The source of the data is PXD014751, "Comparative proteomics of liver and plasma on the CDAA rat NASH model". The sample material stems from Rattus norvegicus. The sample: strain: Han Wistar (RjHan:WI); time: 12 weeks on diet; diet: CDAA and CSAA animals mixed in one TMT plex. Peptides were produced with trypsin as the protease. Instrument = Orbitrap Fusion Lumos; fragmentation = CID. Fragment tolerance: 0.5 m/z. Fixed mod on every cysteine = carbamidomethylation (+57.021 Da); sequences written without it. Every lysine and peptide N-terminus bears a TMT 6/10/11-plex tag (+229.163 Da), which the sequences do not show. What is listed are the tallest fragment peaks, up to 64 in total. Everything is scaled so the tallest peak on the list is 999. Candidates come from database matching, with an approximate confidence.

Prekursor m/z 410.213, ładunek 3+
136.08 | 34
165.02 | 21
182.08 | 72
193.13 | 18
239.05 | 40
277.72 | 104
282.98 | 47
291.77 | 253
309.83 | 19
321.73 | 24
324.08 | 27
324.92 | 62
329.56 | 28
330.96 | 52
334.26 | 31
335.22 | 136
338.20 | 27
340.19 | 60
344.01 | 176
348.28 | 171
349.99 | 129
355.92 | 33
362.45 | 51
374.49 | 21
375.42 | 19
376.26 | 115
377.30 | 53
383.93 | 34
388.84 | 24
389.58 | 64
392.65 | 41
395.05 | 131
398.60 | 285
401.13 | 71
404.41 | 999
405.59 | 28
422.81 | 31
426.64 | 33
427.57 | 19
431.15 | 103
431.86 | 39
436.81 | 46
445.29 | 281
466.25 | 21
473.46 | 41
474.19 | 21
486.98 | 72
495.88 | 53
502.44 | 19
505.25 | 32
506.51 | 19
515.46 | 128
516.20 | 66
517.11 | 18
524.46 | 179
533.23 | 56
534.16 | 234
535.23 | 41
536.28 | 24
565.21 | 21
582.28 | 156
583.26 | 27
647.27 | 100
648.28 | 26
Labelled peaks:
mz,ion
182.08,y1+ +Y
340.19,y3+ +TG
534.16,y5+ +GH
647.27,y6+ +I
392.65,y7++ +H
445.29,b2+ +TN
582.28,b3+ +H
291.77,b3++
348.28,b4++ +I
524.46,b8++
349.99,b8+++
515.46,b8-H2O++
404.41,prec-H2O+++
136.08,immonium Y
535.23,y5+ 13C
583.26,b3+ 13C
648.28,y6+ 13C
Peptide call: TNHIGHTGY
Conf.: 99%
Could also be: none
Formula: C51[13C]4H82N15[15N]O16
Calculated mass: 1227.6199 Da
Share of listed intensity explained: 54%
Bonds covered: 5 of 8
Stretches of unproven order: T1-N2, G5-H6, T7-G8